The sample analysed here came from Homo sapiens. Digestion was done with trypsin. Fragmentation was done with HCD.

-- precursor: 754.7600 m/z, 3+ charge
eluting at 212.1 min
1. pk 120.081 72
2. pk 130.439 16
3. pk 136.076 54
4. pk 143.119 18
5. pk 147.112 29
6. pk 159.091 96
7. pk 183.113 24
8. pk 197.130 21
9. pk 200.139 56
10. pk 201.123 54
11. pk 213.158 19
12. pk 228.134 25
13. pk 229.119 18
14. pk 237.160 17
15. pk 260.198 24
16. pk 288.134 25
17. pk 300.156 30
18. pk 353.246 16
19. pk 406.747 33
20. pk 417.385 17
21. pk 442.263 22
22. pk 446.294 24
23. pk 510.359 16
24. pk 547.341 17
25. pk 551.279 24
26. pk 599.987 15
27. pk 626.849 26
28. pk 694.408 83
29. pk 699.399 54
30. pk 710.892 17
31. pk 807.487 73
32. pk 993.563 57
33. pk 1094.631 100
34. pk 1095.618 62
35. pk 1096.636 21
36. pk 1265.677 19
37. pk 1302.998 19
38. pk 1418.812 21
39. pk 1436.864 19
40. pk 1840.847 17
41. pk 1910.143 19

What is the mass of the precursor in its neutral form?
In daltons, 2261.258, from (m/z − 1.00728) × 3.

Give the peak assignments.
F immonium: 120.081
y1: 147.112
W immonium: 159.091
internal LS-H2O: 183.113
a2: 200.139
internal LS: 201.123
internal VL: 213.158
b2: 228.134
y2: 260.198
internal TW: 288.134
internal LAD: 300.156
y4: 446.294
y5: 547.341
y6: 694.408
b7: 699.399
y7: 807.487
y8: 993.563
y9: 1094.631

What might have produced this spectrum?
#1 QVLSGTLLADAVTWLFTSVLK (firm)

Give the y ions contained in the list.
y1, y2, y4, y5, y6, y7, y8 and y9.

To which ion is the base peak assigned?
You are looking at y9 at m/z 1094.631, which corresponds to the last 9 residues (TWLFTSVLK), charge 1+.

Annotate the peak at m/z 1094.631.
For m/z 1094.631, the assignment is y9: the last 9 residues (TWLFTSVLK), charge 1+.

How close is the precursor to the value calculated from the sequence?
The computed m/z is 754.7630; the error is therefore -4.0 ppm.